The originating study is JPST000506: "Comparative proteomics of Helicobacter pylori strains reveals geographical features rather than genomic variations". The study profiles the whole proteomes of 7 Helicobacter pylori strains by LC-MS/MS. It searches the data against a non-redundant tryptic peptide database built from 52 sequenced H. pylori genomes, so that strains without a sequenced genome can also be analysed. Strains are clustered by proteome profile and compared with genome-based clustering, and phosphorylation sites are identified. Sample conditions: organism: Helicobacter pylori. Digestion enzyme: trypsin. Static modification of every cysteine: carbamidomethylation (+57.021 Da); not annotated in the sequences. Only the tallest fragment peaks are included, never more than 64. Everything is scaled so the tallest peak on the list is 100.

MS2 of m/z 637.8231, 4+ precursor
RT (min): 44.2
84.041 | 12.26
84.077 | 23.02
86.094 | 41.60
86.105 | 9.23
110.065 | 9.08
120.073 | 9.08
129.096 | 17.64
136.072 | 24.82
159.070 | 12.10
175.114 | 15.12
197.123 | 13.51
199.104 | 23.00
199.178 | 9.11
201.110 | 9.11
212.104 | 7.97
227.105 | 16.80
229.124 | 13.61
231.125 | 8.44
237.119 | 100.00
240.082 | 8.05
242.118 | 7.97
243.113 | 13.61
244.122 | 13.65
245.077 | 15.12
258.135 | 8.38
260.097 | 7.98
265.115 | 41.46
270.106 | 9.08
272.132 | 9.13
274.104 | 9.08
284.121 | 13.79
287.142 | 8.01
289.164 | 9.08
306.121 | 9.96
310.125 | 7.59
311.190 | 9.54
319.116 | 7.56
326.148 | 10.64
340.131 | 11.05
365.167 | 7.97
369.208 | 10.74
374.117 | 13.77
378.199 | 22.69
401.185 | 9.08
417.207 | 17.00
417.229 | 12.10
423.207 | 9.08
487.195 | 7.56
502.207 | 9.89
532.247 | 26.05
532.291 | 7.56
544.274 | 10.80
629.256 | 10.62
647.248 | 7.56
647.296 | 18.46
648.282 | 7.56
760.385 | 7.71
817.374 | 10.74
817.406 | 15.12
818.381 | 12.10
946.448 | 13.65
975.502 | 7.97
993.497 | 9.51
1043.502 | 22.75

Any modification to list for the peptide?
The answer is no.

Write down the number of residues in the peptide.
It contains 22 residues.

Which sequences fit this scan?
TYILKDEEIDATIPEGIDDQNR
How sure: confident

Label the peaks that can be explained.
86.094 -> L/I immonium | 175.114 -> y1 | 227.105 -> internal-PE | 229.124 -> internal-ID | 237.119 -> a2 | 243.113 -> internal-QN | 245.077 -> internal-DE | 265.115 -> b2 | 272.132 -> y2-NH3 | 284.121 -> internal-PEG | 289.164 -> y2 | 374.117 -> internal-DEE | 378.199 -> b3 | 417.229 -> y3 | 423.207 -> b7-H2O^2 | 532.247 -> y4 | 544.274 -> b9-H2O^2 | 629.256 -> y5-H2O | 647.296 -> y5 | 760.385 -> y6 | 817.374 -> y7 | 946.448 -> y8 | 975.502 -> b8-NH3 | 1043.502 -> y9

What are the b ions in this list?
b2 and b3.

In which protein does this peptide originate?
Chaperone protein DnaJ (dnaJ, A0A1Q2PQG5, Helicobacter pylori), residues 202 to 223.